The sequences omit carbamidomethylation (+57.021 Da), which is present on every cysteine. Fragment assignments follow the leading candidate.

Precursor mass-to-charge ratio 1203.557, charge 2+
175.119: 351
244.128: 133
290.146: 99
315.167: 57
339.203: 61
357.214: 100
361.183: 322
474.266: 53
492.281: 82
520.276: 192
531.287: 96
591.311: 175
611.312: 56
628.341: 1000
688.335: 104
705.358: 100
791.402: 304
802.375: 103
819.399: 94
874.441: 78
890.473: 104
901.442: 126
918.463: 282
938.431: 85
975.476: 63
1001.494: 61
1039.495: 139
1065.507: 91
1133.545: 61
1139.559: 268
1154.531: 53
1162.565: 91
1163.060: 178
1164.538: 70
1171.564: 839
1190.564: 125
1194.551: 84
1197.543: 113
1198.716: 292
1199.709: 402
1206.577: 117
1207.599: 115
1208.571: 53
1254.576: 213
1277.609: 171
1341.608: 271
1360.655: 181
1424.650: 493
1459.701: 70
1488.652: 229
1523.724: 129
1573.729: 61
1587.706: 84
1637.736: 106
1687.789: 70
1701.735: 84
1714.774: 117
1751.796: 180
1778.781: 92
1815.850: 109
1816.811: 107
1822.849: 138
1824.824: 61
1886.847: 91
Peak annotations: y1 = 175.12, b2 = 244.13, y2 = 290.15, b3-H2O = 339.20, b3 = 357.21, y3 = 361.18, y4 = 474.27, a4 = 492.28, b4 = 520.28, y5 = 531.29, b5 = 591.31, y6-NH3 = 611.31, y6 = 628.34, b6-NH3 = 688.34, b6 = 705.36, y7 = 791.40, b7-NH3 = 802.38, b7 = 819.40, y8-CH4SO = 874.44, a8 = 890.47, b8-NH3 = 901.44, b8 = 918.46, y8 = 938.43, y9 = 1039.50, b9 = 1065.51, p-H2O++ = 1194.55, y11 = 1197.54, y12 = 1254.58, y13-CH4SO = 1277.61, y13 = 1341.61, y14-CH4SO = 1424.65, y14 = 1488.65, y15 = 1587.71, y16 = 1701.74, b16-CH4SO = 1714.77, y17-CH4SO = 1751.80, b16 = 1778.78, y18 = 1886.85
Assignment: KDLYANNVM[+15.9949]SGGTTM[+15.9949]YPGIADR (very strong)
Molecular formula: C101H160N28O36S2
Calculated mass: 2405.0991 Da
Matched intensity: 63%
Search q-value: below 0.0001
Species: Mus musculus
Precursor neutral mass: 2405.099 Da

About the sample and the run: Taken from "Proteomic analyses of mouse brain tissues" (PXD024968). In terms of species, the sample is from Mus musculus. Proteolysis was carried out with trypsin. Acquisition: HCD on Q Exactive HF.